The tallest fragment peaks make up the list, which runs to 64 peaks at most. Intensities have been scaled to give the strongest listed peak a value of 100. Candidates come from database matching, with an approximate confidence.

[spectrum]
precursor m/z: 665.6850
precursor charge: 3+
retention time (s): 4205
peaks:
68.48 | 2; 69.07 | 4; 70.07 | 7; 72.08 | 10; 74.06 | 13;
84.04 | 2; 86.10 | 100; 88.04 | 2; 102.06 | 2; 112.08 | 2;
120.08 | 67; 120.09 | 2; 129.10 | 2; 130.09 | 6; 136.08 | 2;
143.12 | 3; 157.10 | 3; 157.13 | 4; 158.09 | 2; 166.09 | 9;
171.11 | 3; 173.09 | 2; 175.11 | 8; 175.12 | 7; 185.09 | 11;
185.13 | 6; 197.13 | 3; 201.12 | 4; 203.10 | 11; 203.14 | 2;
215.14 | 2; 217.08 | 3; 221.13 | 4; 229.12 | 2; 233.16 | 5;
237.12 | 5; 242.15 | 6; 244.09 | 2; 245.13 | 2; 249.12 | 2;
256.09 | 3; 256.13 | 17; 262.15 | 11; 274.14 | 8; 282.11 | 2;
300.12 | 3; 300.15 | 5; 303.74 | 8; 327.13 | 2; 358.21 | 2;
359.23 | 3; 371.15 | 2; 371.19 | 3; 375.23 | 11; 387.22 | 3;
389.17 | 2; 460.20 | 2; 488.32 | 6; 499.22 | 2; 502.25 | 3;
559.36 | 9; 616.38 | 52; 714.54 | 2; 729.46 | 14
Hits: {"TTAIDTTAAGDTFIGALLSR": 0.99}
PTMs: none
Monoisotopic mass: 1994.0320 Da
Precursor mass error: +0.6 ppm
Matched intensity: 80%
Backbone bonds with an ion: 11 of 19
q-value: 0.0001
Protein: Ribokinase (rbsK, A0A3F3H2J9)
Position in protein: 246-265
Organism: Fructobacillus tropaeoli
Observed mass: 1994.033 Da
Order taken from the database: T6-F13
Explained peaks: imm L/I 86.10 | imm F 120.08 | y(6) 616.38 | b(3)-H2O 256.13 | y(7) 729.46 | a(1) 74.06 | b(2) 203.10 | b(2)-H2O 185.09 | y(3) 375.23 | y(2) 262.15 | y(5) 559.36 | a(2) 175.11 | b(3) 274.14 | y(1) 175.12 | y(4) 488.32 | int(IGA) 242.15 | int(AI) 185.13 | int(AID) 300.15 | int(TF-CO) 221.13 | int(AI-CO) 157.13 | int(LS) 201.12 | int(DT) 217.08 | int(IG-CO) 143.12 | int(IG) 171.11 | b(4) 387.22 | a(4) 359.23 | b(5) 502.25 | int(AGD) 244.09 | int(TF) 249.12 | y(2)-NH3 245.13 | int(DTTA) 389.17 | y(3)-NH3 358.21 | y(1)-NH3 158.09 | imm D 88.04 | int(TA) 173.09 | int(ID) 229.12

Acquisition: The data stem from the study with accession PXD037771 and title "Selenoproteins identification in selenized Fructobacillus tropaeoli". The sample derives from Fructobacillus tropaeoli. Experimental condition: strain: CRL 2034; material: cell-free extract; medium: MRSf; time: 24 h growth; extract: size-exclusion chromatography selenium peak fraction, trypsin digest. Peptides were produced with trypsin as the protease. Instrument and fragmentation method: Q Exactive HF, HCD.